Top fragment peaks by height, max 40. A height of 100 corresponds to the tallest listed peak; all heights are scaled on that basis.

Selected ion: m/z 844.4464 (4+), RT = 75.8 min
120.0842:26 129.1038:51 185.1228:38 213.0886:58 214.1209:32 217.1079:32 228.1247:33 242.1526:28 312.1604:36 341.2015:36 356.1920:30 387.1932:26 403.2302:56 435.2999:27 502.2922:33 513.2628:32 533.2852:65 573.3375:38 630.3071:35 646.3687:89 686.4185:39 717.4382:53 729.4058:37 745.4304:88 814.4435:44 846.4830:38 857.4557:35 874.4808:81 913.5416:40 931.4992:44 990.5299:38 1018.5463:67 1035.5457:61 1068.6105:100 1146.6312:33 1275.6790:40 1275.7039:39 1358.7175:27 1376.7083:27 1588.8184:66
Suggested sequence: RGGYVLVEGSKETPDVILMGSGSEVQLAVNAAK
Certainty: 99%
Modifications: none
Formula: C146H244N40O49S
Calculated mass: 3373.7552 Da
Precursor error: +0.4 ppm
Explained intensity: 68%
From protein: Transketolase (Cgl1574, Q8NQ65)
Residues: 548-580
Taxon: Corynebacterium glutamicum
Order taken from the database: R1-G3, Y4-V5, P14-D15, V16-E24, V25-Q26, N30-K33
Matched peaks: 129.1038 [y1-H2O], 213.0886 [internal-PD], 214.1209 [internal-VN], 242.1526 [internal-QL], 356.1920 [internal-AVNA], 403.2302 [y4], 502.2922 [y5], 533.2852 [b5], 573.3375 [y6], 646.3687 [b6], 686.4185 [y7], 717.4382 [a7], 745.4304 [b7], 846.4830 [a8], 857.4557 [b8-NH3], 874.4808 [b8], 913.5416 [y9], 931.4992 [b9], 1018.5463 [b10], 1035.5457 [y30^3], 1146.6312 [b11], 1275.6790 [b12], 1358.7175 [b13-H2O], 1376.7083 [b13], 1588.8184 [b15]

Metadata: The biological material was derived from Corynebacterium glutamicum ATCC 13032. The proteins underwent trypsin digestion. Run on TripleTOF 6600.